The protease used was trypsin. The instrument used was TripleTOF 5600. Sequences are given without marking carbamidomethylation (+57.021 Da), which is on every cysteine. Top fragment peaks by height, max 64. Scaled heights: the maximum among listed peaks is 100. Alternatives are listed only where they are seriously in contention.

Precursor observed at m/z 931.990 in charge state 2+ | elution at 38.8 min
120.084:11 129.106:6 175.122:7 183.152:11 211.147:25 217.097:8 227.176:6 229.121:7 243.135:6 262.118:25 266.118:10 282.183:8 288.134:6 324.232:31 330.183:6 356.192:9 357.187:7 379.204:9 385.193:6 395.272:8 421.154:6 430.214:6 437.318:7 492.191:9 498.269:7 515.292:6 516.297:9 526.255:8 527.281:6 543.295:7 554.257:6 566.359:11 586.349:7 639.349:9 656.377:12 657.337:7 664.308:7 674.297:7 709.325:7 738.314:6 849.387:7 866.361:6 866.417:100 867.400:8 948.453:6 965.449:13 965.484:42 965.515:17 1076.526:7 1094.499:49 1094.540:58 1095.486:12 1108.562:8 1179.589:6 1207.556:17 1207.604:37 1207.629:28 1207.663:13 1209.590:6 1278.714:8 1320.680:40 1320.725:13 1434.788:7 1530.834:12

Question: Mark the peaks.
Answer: 175.122 (y1+), 866.417 (y7+), 965.484 (y8+), 1094.540 (y9+), 1207.604 (y10+), 1320.680 (y11+), 1530.834 (y13+), 262.118 (b2+), 430.214 (b4+), 543.295 (b5+), 656.377 (b6+), 849.387 (y7-NH3+), 948.453 (y8-NH3+), 1076.526 (y9-H2O+), 639.349 (b6-NH3+), 227.176 (int(IL)), 243.135 (int(IE)), 282.183 (int(API)), 421.154 (int(PYC)), 492.191 (int(PYCA)), 566.359 (int(PILIE))

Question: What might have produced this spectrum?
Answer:
- FNAPILIEVPYCASLR, probability 99%

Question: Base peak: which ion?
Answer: That peak, m/z 866.417, is y7+: the last 7 residues (PYCASLR), charge 1+.

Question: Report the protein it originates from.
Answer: Ankyrin-3 (TcWFU_001225, A0ABR4Q8Q1, Taenia crassiceps), residues 1065 to 1080; the same sequence is also encoded elsewhere (other genes: 1).